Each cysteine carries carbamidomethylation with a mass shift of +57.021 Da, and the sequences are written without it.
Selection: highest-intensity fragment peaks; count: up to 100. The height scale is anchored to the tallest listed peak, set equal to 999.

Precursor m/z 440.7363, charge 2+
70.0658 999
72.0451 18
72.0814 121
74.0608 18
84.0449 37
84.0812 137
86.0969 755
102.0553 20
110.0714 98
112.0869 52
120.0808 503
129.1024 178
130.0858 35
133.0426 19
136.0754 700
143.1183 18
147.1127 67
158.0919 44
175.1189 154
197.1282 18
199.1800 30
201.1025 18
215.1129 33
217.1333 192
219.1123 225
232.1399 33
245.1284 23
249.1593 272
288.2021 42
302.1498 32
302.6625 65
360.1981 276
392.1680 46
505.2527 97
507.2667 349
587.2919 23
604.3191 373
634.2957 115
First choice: YIPFGAGR [0.98]
Modified residues: none | Error: -2.5 ppm | Explained intensity: 78% | Bond coverage: 5 of 7 | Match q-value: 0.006 | Measured neutral mass: 879.458 Da | Order taken from the database: Y1-I2, G5-A6
Ion assignments: [(70.0658, "P immonium"), (86.0969, "L/I immonium"), (112.0869, "R-NH3 immonium"), (120.0808, "F immonium"), (136.0754, "Y immonium"), (158.0919, "y1-NH3"), (175.1189, "y1"), (215.1129, "y2-NH3"), (217.1333, "int(PF-CO)"), (232.1399, "y2"), (245.1284, "int(PF)"), (249.1593, "a2"), (302.1498, "int(PFG)"), (302.6625, "y6++"), (360.1981, "y4"), (507.2667, "y5"), (587.2919, "y6-NH3"), (604.3191, "y6")]

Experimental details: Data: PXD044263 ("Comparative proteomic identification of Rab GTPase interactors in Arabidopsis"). Taxon: Arabidopsis thaliana. Experimental condition: strain: Col-0; material: roots; treatment: naphthyl acetic acid; dose: 5 µM; time: 3 days after treatment (17 days growth); medium: 0.3x Murashige and Skoog, 1% sucrose, liquid; extract: anti-GFP co-immunoprecipitation of crosslinked microsomes. Digestion: trypsin. The peptides were measured on Q Exactive.